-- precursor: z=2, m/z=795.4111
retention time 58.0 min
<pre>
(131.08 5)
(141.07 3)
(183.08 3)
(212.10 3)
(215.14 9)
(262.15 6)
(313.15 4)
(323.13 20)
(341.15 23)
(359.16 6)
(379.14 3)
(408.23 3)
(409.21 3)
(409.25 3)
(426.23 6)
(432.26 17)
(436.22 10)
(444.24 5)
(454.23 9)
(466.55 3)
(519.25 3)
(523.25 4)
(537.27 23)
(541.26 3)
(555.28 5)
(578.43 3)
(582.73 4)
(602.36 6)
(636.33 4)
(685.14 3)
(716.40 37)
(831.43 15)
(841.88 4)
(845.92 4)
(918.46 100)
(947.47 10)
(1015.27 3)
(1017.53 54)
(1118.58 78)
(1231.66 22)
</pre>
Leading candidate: EAGTLTVSDNGIGLSR (near certain, 99%)
Mods: none
Calculated mass: 1588.8057 Da
Mass error: +1.2 ppm
Matched intensity: 74%
Backbone bonds with an ion: 9 of 15
Protein: Chaperone protein HtpG (htpG, A0A2K8U5H4)
Organism: Candidatus Thiodictyon
Fragment annotation: 918.46 (y9); 1118.58 (y11); 1017.53 (y10); 716.40 (y7); 341.15 (b4-H2O); 1231.66 (y12); 432.26 (y4); 831.43 (y8); 215.14 (int. TL); 454.23 (b5-H2O); 262.15 (y2); 359.16 (b4); 602.36 (y6); 555.28 (b6-H2O); 183.08 (b2-H2O)

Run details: The sample derives from Candidatus Thiodictyon syntrophicum str. Cad16. Recorded for this sample: strain: Cad16T; genome: GCA_002813775.1; material: cells from in situ dialysis bag culture; medium: autotrophic Pfennig's medium II; setting: Lake Cadagno chemocline, in situ. The protease used was trypsin. Fragment spectra were generated by HCD and measured on Q Exactive.